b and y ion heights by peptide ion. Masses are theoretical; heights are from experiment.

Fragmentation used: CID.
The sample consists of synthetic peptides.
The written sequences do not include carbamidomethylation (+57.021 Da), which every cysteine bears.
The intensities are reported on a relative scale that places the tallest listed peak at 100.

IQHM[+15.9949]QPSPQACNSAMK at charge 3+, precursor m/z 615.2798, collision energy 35
503.726:100 "y9++"
838.388:37 "b7"
419.697:35 "b7++"
1006.444:31 "y9"
532.253:27 "b9++"
595.768:21 "y11++"
654.303:16 "b5"
781.333:13 "y7"
733.315:10 "y13++"
710.296:10 "y6"
550.265:9 "y5"
801.845:8 "y14++"
547.242:7 "y10++"
242.150:7 "b2"
376.181:7 "b6++"
526.244:7 "b4"
909.392:6 "y8"
647.787:6 "b11++"
436.222:6 "y4"
468.224:6 "b8++"
379.209:5 "b3"
849.363:5 "b15++"
783.843:4 "b14++"
391.170:3 "y7++"
455.199:3 "y8++"
751.356:3 "b6"
704.808:2 "b12++"
278.153:1 "y2"
175.099:1 "y3++"
349.190:1 "y3"
1190.529:1 "y11"
1093.476:1 "y10"

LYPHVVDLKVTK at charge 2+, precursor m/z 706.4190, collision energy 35
568.345:100 "y10++"
901.572:11 "y8"
802.503:10 "y7"
1135.683:7 "y10"
519.819:7 "y9++"
588.408:6 "y5"
649.877:4 "y11++"
610.335:4 "b5"
824.430:4 "b7"
633.366:3 "b11++"
1038.631:3 "y9"
937.514:2 "b8"
511.266:2 "b4"
347.229:2 "y3"
1065.609:1 "b9"
451.289:1 "y8++"
1265.725:1 "b11"
1164.678:1 "b10"
277.155:1 "b2"
533.308:1 "b9++"
248.160:1 "y2"
475.324:1 "y4"
709.403:1 "b6"
374.207:1 "b3"
355.205:1 "b6++"

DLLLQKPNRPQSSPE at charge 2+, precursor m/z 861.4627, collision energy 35
1011.485:100 "y9"
803.949:26 "y14++"
1139.580:25 "y10"
739.410:15 "b13++"
342.202:14 "b3"
1078.637:10 "b9"
690.865:9 "y12++"
747.407:8 "y13++"
455.286:8 "b4"
1267.639:8 "y11"
644.289:6 "y6"
1477.812:4 "b13"
800.390:4 "y7"
583.345:4 "b5"
1380.723:4 "y12"
787.936:4 "b14++"
570.294:3 "y10++"
914.433:2 "y8"
652.378:2 "b11++"
808.493:2 "b7"
695.894:2 "b12++"
634.323:2 "y11++"
1303.748:2 "b11"
922.536:1 "b8"
245.113:1 "y2"
1390.780:1 "b12"
711.440:1 "b6"
332.145:1 "y3"
1175.690:1 "b10"
1493.807:1 "y13"
588.348:1 "b10++"
547.236:1 "y5"
419.177:1 "y4"
461.771:1 "b8++"

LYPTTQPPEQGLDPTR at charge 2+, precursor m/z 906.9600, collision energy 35
768.886:100 "y14++"
1109.559:78 "y10"
704.361:27 "b6"
1237.617:5 "y11"
373.219:4 "y3"
1440.701:4 "b13"
850.418:2 "y15++"
898.467:2 "b8"
1012.506:2 "y9"
1338.665:2 "y12"
658.352:2 "y6"
1536.765:2 "y14"
555.283:2 "y10++"
488.246:2 "y4"
576.303:1 "b5"
1325.674:1 "b12"
1155.568:1 "b10"
801.414:1 "b7"
786.410:1 "y7"
1439.713:1 "y13"
506.757:1 "y9++"
1537.753:1 "b14"
374.207:1 "b3"
1638.801:1 "b15"
475.255:1 "b4"
619.312:1 "y11++"
1027.510:1 "b9"
915.453:1 "y8"
601.330:1 "y5"
1212.589:1 "b11"
277.155:1 "b2"

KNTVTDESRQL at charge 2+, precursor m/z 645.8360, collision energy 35
848.411:100 "y7"
1162.570:71 "y10"
632.336:57 "y5"
1048.527:47 "y9"
503.294:39 "y4"
947.479:32 "y8"
659.336:31 "b6"
747.363:30 "y6"
580.289:15 "b10++"
1031.512:14 "b9"
788.378:13 "b7"
243.145:12 "b2"
516.259:12 "b9++"
443.261:8 "b4"
416.262:5 "y3"
544.309:4 "b5"
344.193:3 "b3"
524.767:2 "y9++"
875.411:2 "b8"
260.160:2 "y2"
474.243:1 "y8++"
438.209:1 "b8++"
374.185:1 "y6++"
1159.570:1 "b10"
330.172:1 "b6++"

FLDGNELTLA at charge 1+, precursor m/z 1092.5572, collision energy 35
1003.509:100 "b9"
890.425:56 "b8"
789.378:26 "b7"
676.294:23 "b6"
660.356:6 "y6"
547.251:3 "b5"
717.378:1 "y7"
832.405:1 "y8"

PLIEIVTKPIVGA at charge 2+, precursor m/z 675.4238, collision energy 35
784.493:100 "y8"
566.355:82 "b5"
685.424:66 "y7"
766.471:56 "b7"
584.377:55 "y6"
665.423:51 "b6"
453.271:48 "b4"
897.577:46 "y9"
1026.619:39 "y10"
456.282:39 "y5"
1104.703:35 "b10"
894.566:34 "b8"
602.389:30 "b11++"
1139.703:27 "y11"
324.228:17 "b3"
211.144:15 "b2"
1203.771:13 "b11"
630.900:9 "b12++"
246.145:8 "y3"
552.855:8 "b10++"
496.313:3 "b9++"
570.355:2 "y11++"
1252.787:1 "y12"
991.619:1 "b9"
447.787:1 "b8++"
359.229:1 "y4"
626.897:1 "y12++"
343.216:1 "y7++"
1260.793:1 "b12"
449.292:1 "y9++"

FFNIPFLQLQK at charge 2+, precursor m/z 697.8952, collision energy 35
873.519:100 "y7"
522.271:24 "b4"
409.187:21 "b3"
1100.646:4 "y9"
295.144:3 "b2"
1248.678:2 "b10"
624.361:2 "y10++"
986.603:1 "y8"
629.398:1 "y5"
516.314:1 "y4"
879.476:1 "b7"
437.263:1 "y7++"
550.827:1 "y9++"
1007.535:1 "b8"
619.324:1 "b5"
776.466:1 "y6"
1120.619:1 "b9"
388.255:1 "y3"
493.805:1 "y8++"
1247.715:1 "y10"
275.171:1 "y2"
766.392:1 "b6"
315.203:1 "y5++"

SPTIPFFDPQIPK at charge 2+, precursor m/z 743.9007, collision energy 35
1088.578:100 "y9"
582.361:13 "y5"
399.224:11 "b4"
544.792:9 "y9++"
1243.636:8 "b11"
905.440:8 "b8"
244.166:2 "y2"
286.140:2 "b3"
697.388:2 "y6"
844.456:2 "y7"
643.345:2 "b6"
991.525:2 "y8"
601.334:2 "y10++"
1201.662:1 "y10"
790.413:1 "b7"
700.385:1 "y12++"
1302.709:1 "y11"
1130.552:1 "b10"
357.250:1 "y3"
1340.688:1 "b12"
496.266:1 "y8++"
496.277:1 "b5"
651.858:1 "y11++"
485.308:1 "y4"
349.198:1 "y6++"

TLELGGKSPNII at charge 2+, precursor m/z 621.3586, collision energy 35
555.811:100 "b11++"
785.452:45 "y8"
786.436:19 "b8"
898.536:19 "y9"
344.182:18 "b3"
457.266:18 "b4"
728.430:16 "y7"
499.269:15 "b10++"
514.287:14 "b5"
514.293:14 "y10++"
997.531:13 "b10"
215.139:10 "b2"
1027.578:10 "y10"
699.404:8 "b7"
456.282:7 "y4"
543.314:6 "y5"
671.409:4 "y6"
571.309:3 "b6"
1110.615:2 "b11"
245.186:2 "y2"
393.229:1 "y8++"
883.488:1 "b9"
442.248:1 "b9++"
359.229:1 "y3"
350.205:1 "b7++"
1140.662:1 "y11"
336.208:1 "y6++"

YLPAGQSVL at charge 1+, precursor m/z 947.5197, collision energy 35
671.372:100 "y7"
816.425:37 "b8"
630.325:9 "b6"
717.357:6 "b7"
445.245:3 "b4"
503.282:2 "y5"
446.261:1 "y4"
502.266:1 "b5"
574.320:1 "y6"
784.456:1 "y8"
374.207:1 "b3"
318.202:1 "y3"
277.155:1 "b2"

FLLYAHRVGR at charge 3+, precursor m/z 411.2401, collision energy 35
486.280:100 "y8++"
429.738:18 "y7++"
261.160:9 "b2"
542.822:6 "y9++"
348.207:3 "y6++"
374.244:2 "b3"
312.688:1 "y5++"
244.159:1 "y4++"
451.256:1 "b7++"
331.209:1 "y3"
537.307:1 "b4"
529.301:1 "b9++"
175.119:1 "y1"
500.790:1 "b8++"
745.403:1 "b6"
608.344:1 "b5"
624.369:1 "y5"
166.108:1 "y3++"
695.406:1 "y6"